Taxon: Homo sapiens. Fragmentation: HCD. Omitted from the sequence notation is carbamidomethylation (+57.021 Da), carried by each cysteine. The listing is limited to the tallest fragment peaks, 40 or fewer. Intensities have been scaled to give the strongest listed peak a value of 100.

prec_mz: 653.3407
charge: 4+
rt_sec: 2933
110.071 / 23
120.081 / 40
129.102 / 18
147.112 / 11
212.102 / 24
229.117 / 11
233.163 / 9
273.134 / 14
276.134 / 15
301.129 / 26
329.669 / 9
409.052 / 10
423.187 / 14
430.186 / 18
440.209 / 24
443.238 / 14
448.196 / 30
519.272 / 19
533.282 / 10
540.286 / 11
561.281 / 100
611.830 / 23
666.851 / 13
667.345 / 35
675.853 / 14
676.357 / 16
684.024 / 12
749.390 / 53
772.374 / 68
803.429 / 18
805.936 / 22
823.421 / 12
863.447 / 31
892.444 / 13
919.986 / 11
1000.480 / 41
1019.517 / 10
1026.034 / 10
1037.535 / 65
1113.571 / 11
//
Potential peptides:
#1 HYFLPNLDLFQGKPHSALENAAK - secure
Modifications: none; Elemental formula: C121H180N32O33; Mass error: -2.1 ppm; Bond coverage: 13 of 22; From protein: Putative nucleotidyltransferase MAB21L1 (MAB21L1, Q13394); Residues: 318-340; Measured neutral mass: 2609.334 Da
Annotation: 110.071 (H immonium), 120.081 (F immonium), 129.102 (y1-H2O), 147.112 (y1), 212.102 (int. PN), 229.117 (int. LD), 273.134 (a2), 276.134 (int. FQ), 301.129 (b2), 329.669 (b5++), 430.186 (b3-H2O), 443.238 (b7++), 448.196 (b3), 519.272 (y10++), 533.282 (a4), 561.281 (b4), 611.830 (y12++), 666.851 (y13-H2O++), 667.345 (y13-NH3++), 675.853 (y13++), 676.357 (y13++ isotope), 684.024 (y19+++), 749.390 (y14++), 772.374 (b6), 803.429 (y8), 805.936 (y15++), 863.447 (y16++), 919.986 (y17++), 1000.480 (b8), 1019.517 (y10-H2O), 1037.535 (y10), 1113.571 (b9)